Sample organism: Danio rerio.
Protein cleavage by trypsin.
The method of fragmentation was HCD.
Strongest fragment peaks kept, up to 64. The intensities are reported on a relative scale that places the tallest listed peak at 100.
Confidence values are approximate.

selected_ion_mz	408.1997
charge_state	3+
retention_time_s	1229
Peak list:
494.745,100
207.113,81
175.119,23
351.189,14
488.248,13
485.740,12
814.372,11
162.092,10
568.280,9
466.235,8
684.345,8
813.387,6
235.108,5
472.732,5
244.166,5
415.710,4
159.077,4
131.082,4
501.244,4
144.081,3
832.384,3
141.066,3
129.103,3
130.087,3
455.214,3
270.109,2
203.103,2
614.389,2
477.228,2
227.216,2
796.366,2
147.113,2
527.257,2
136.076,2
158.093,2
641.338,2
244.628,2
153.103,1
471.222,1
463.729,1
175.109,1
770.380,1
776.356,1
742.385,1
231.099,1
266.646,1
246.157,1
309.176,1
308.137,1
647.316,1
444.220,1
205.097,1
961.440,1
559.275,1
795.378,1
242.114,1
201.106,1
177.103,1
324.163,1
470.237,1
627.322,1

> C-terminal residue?
Arginine [R].

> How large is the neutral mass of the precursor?
1221.577 Da, where the mass equals 3 times (m/z − 1.00728).

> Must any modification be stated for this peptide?
None.

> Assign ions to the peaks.
m/z 131.08: int GT-CO
m/z 141.07: int GT-H2O
m/z 158.09: y1-NH3
m/z 159.08: int GT
m/z 175.12: y1
m/z 177.10: int FG-CO
m/z 203.10: int TE-CO
m/z 205.10: int FG
m/z 207.11: a2
m/z 231.10: int TE
m/z 235.11: b2
m/z 244.63: y4(2+)
m/z 351.19: y6(2+)
m/z 415.71: y7(2+)
m/z 444.22: int TEGR
m/z 466.24: y8(2+)
m/z 470.24: y4-H2O
m/z 471.22: y4-NH3
m/z 485.74: y9-H2O(2+)
m/z 488.25: y4
m/z 494.75: y9(2+)
m/z 559.28: y10-H2O(2+)
m/z 568.28: y10(2+)
m/z 627.32: y5-NH3
m/z 684.35: y6-NH3
m/z 813.39: y7-NH3

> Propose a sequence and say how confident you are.
SFGTEGRPTDR [very high, 99%]

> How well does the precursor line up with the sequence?
Since the calculated m/z is 408.1985, the error works out to +2.8 ppm.

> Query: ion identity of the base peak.
m/z 494.745 is y9(2+): the last 9 residues (GTEGRPTDR), charge 2+.